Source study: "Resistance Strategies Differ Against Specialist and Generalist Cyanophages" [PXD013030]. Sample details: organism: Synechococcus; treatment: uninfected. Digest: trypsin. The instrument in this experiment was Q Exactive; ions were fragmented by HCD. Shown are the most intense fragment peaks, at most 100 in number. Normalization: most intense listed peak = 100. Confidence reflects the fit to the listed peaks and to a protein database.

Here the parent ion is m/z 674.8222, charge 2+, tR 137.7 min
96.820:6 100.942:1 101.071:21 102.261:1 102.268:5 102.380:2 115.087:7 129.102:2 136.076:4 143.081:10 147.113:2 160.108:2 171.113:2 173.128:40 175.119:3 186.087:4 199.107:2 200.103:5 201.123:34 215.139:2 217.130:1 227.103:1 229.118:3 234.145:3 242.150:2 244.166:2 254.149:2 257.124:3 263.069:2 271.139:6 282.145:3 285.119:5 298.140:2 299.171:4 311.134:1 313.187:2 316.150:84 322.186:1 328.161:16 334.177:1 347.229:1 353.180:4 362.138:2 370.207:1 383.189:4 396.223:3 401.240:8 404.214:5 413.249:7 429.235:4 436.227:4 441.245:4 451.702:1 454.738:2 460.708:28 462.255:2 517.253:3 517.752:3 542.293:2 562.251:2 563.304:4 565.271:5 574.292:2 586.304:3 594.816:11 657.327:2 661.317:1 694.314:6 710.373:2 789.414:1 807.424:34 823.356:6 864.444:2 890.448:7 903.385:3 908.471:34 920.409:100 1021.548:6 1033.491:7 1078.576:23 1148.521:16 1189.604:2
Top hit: SLDLPEEENFR [99%]
PTMs: none
Elemental formula: C58H89N15O22
Calculated monoisotopic mass: 1347.6307 Da
Matched intensity: 55%
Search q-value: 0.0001
Neutral mass: 1347.630 Da
Stretches of unproven order: S1-L2
Explained peaks: 173.13 (a2), 175.12 (y1), 199.11 (int(PE-28)), 201.12 (b2), 227.10 (int(PE)), 229.12 (int(LD)), 298.14 (b3-18), 316.15 (b3), 322.19 (y2), 401.24 (a4), 429.24 (b4), 436.23 (y3), 451.70 (y7-18^2), 460.71 (y7^2), 517.25 (y8^2), 517.75 (y8^2 M+1), 565.27 (y4), 694.31 (y5), 823.36 (y6), 903.39 (y7-17), 920.41 (y7), 1033.49 (y8), 1148.52 (y9)
Likely co-fragmented peptide: AAQGITPFTDLSK, charge 2, m/z 674.86; its peaks: 143.08 (b2), 147.11 (y1), 234.15 (y2), 271.14 (b3), 328.16 (b4), 347.23 (y3), 441.25 (b5), 462.26 (y4), 542.29 (b6), 563.30 (y5), 710.37 (y6), 807.42 (y7), 908.47 (y8), 1021.55 (y9), 1078.58 (y10)